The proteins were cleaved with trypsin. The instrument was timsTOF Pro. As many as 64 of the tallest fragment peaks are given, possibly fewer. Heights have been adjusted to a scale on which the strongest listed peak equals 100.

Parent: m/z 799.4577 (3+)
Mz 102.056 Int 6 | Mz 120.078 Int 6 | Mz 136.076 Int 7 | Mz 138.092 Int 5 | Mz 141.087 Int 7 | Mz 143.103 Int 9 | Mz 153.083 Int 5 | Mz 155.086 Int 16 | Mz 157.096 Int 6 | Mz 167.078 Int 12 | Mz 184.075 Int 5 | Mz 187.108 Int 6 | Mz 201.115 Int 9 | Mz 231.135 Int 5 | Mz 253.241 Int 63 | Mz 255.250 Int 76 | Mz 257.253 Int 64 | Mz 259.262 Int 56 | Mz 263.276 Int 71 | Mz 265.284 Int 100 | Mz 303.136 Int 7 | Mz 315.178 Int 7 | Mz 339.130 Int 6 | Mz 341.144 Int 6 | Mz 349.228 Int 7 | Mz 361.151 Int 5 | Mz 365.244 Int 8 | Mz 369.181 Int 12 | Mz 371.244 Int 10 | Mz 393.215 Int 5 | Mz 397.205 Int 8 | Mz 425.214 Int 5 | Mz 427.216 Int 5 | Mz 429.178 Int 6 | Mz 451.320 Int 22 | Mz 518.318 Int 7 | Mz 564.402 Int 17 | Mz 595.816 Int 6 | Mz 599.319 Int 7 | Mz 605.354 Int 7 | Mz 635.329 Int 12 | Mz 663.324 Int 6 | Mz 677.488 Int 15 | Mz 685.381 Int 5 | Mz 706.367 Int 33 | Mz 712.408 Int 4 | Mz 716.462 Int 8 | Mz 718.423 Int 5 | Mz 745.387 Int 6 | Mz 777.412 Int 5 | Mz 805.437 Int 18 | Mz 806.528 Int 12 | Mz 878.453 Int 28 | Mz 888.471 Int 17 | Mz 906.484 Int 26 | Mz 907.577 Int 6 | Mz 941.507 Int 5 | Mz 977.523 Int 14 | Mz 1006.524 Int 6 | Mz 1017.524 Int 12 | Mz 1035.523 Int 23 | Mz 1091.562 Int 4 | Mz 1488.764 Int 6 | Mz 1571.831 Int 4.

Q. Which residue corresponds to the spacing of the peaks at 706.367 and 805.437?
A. The peaks are 99.070 apart, matching valine (V) with residue mass 99.068.

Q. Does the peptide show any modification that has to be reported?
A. Yes. Modification(s): a TMTpro tag on the N-terminus and a TMTpro tag on K16.

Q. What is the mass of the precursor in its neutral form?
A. It is 2395.351 Da, since (m/z − 1.00728) × 3 gives that value.

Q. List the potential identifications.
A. (+304.21)-NSEAVTEILNNTELLK(+304.21) (prob. 99%)

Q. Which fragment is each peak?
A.
| m/z | ion |
|---|---|
| 102.056 | E immonium |
| 451.320 | y1 |
| 564.402 | y2 |
| 635.329 | b3 |
| 677.488 | y3 |
| 706.367 | b4 |
| 805.437 | b5 |
| 806.528 | y4 |
| 888.471 | b6-H2O |
| 906.484 | b6 |
| 907.577 | y5 |
| 1017.524 | b7-H2O |
| 1035.523 | b7 |

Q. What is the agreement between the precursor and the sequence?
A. Compared with the calculated m/z (799.4558), the error amounts to +2.4 ppm.

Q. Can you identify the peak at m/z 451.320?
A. The peak at m/z 451.320 comes from y1, that is, the last residue (K), charge 1+.